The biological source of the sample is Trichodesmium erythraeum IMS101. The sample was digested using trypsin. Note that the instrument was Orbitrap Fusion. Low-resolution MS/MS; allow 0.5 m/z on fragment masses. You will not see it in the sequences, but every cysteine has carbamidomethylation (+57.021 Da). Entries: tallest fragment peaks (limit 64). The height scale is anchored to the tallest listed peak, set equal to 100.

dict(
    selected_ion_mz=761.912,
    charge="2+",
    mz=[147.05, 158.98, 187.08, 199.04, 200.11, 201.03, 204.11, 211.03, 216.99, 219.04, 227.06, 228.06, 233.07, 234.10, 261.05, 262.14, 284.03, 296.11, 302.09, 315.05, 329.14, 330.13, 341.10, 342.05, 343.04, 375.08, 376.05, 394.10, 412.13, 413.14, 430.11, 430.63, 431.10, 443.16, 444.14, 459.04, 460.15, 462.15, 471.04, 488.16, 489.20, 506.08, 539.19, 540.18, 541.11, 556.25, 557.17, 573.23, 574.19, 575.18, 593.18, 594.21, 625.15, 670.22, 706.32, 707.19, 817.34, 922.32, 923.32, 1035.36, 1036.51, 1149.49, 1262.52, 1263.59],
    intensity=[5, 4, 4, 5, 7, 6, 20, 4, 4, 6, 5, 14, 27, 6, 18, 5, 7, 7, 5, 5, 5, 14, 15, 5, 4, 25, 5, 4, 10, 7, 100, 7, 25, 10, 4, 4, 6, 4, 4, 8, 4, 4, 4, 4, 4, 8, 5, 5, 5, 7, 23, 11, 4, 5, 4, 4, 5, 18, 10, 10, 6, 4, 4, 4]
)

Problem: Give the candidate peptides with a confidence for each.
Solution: FLNLLSELYPEGK (confidence 0.99)

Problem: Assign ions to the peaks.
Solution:
147.05: y1
187.08: y2-NH3
204.11: y2
233.07: a2
261.05: b2
315.05: y3-H2O
375.08: b3
376.05: b3 isotope
412.13: y4-H2O
430.11: y4
460.15: a4
488.16: b4
573.23: a5
575.18: y5-H2O
593.18: y5
594.21: y5 isotope
670.22: b6-H2O
706.32: y6
922.32: y8
923.32: y8 isotope
1035.36: y9
1036.51: y9 isotope
1262.52: y11

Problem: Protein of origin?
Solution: Sulfotransferase (Tery_1487, Q115P9), residues 461 to 473.

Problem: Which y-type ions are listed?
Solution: y1, y2, y4, y5, y6, y8, y9 and y11.

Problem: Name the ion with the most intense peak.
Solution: The annotation at m/z 430.11 is y4, which stands for the last 4 residues (PEGK), charge 1+.